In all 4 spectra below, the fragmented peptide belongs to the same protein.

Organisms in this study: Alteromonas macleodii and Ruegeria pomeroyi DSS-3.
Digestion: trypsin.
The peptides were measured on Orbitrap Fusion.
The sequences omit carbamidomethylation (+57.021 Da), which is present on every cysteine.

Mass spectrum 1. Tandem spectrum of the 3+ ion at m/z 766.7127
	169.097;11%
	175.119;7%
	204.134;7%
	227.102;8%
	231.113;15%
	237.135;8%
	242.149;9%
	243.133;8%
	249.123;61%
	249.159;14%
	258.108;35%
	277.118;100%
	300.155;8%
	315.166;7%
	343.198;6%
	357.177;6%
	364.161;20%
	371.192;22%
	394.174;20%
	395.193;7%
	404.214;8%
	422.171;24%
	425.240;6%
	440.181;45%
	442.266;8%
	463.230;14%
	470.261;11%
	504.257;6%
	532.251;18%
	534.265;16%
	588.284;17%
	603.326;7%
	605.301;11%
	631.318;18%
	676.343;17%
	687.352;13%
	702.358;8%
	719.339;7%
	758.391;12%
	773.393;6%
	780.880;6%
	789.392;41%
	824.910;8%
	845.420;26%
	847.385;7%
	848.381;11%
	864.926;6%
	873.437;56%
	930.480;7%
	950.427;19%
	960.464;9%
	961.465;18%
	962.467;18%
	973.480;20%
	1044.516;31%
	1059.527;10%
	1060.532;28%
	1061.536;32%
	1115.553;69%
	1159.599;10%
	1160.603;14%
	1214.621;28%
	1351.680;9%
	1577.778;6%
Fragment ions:
  169.097 PA internal
  175.119 y1
  227.102 PE internal
  237.135 HV internal
  242.149 VAA internal
  249.123 a2
  277.118 b2
  364.161 PEH internal
  395.193 PAPE internal
  422.171 b3-H2O
  440.181 b3
  463.230 PEHV internal
  532.251 PAPEH internal
  534.265 PEHVA internal
  588.284 y5
  605.301 PEHVAA internal
  631.318 PAPEHV internal
  676.343 y13²⁺
  687.352 y6
  758.391 y7
  780.880 y15-NH3²⁺
  789.392 y15²⁺
  824.910 y16²⁺
  845.420 y8
  864.926 y17-NH3²⁺
  873.437 y17²⁺
  961.465 b18-NH3²⁺
  973.480 y9
  1044.516 y10
  1115.553 y11
  1214.621 y12
  1351.680 y13
  1577.778 y15
Call: EFYIPAPEHVAAQSAVNNQGR [0.99]

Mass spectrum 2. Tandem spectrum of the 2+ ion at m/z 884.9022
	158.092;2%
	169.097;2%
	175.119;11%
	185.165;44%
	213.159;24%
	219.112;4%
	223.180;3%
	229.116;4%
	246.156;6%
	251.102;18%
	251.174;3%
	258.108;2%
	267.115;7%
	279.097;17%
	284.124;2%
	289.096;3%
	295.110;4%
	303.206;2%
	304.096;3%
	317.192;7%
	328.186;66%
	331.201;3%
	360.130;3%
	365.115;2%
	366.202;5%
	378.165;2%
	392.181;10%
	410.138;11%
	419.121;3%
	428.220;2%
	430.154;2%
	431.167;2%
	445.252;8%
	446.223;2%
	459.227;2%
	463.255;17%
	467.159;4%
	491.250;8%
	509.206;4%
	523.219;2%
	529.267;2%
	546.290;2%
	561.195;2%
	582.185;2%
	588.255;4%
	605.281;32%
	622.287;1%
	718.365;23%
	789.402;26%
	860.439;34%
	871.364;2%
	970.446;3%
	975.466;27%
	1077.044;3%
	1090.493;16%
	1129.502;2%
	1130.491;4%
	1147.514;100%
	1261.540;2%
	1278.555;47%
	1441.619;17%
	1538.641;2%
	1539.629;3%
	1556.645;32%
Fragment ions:
  158.092 y1-NH3
  175.119 y1
  185.165 a2
  213.159 b2
  229.116 ID internal
  246.156 y2
  251.102 DY-CO internal
  258.108 DAA internal
  267.115 YM-CO internal
  279.097 DY internal
  289.096 CQ internal
  295.110 YM internal
  304.096 MGD internal
  317.192 y3
  328.186 b3
  360.130 CQA internal
  392.181 IDY internal
  410.138 DYM internal
  419.121 MGDD internal
  428.220 y4-NH3
  431.167 CQAA internal
  445.252 y4
  463.255 a4
  467.159 DYMG internal
  491.250 b4
  523.219 IDYM internal
  588.255 y5-NH3
  605.281 y5
  622.287 b5
  718.365 y6
  789.402 y7
  860.439 y8
  975.466 y9
  1090.493 y10
  1129.502 y11-H2O
  1130.491 y11-NH3
  1147.514 y11
  1278.555 y12
  1441.619 y13
  1538.641 y14-H2O
  1539.629 y14-NH3
  1556.645 y14
Call: VIDYMGDDAAICQAAR [0.99]

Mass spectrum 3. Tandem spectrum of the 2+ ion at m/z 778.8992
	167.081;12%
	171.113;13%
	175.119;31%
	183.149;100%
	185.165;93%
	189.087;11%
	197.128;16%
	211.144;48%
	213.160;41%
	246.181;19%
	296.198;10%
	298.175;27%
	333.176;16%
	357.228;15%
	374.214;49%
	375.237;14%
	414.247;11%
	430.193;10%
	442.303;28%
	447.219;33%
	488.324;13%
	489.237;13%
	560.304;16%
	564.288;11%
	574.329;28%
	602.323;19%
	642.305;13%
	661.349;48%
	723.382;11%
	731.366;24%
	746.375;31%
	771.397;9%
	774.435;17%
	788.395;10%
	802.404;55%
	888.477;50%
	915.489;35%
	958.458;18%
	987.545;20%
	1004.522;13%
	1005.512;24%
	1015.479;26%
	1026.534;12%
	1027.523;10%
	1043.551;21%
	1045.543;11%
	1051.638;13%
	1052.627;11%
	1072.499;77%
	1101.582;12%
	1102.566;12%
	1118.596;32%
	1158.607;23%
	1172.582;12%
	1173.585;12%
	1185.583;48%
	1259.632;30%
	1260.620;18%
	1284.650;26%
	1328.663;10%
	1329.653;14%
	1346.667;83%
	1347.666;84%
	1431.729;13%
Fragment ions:
  175.119 y1
  183.149 a2
  211.144 b2
  298.175 b3
  374.214 y3
  489.237 y4
  602.323 y5
  642.305 b6
  731.366 y6
  802.404 y7
  915.489 y8
  1043.551 y9
  1172.582 y10
  1173.585 y10 isotope
  1259.632 y11
Call: PLSSEQLAEIDAQR [0.99]

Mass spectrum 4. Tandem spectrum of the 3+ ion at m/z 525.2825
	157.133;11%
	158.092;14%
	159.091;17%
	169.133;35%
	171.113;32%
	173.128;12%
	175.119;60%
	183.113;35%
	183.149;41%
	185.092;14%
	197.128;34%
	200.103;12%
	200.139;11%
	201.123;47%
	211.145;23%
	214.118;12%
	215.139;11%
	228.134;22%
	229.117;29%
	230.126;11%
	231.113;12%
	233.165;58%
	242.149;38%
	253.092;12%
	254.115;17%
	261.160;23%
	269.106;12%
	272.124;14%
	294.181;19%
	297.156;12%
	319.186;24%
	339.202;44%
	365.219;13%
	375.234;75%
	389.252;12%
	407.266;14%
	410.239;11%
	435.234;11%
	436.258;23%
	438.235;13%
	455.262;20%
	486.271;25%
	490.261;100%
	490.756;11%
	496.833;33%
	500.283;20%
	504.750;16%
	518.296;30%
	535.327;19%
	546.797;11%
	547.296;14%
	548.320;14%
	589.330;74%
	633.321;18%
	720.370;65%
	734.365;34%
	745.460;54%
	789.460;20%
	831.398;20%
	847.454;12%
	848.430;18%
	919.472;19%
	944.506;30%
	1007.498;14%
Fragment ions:
  158.092 y1-NH3
  171.113 b2
  175.119 y1
  228.134 GAV internal
  242.149 b3
  375.234 y3
  438.235 b5-NH3
  455.262 b5
  490.261 y4
  589.330 y5
  720.370 y6
  831.398 y7-NH3
  848.430 y7
  919.472 y8
Call: LGAVNLSAQMVDSLR [0.99]

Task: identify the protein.
Flavin-dependent thymidylate synthase (thyX, Q5LTY7, Ruegeria pomeroyi).

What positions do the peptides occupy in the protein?
PLSSEQLAEIDAQR (2-15), VIDYMGDDAAICQAAR (47-62), EFYIPAPEHVAAQSAVNNQGR (131-151), LGAVNLSAQMVDSLR (259-273).

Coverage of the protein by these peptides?
Coverage = 66/302 residues = 22%.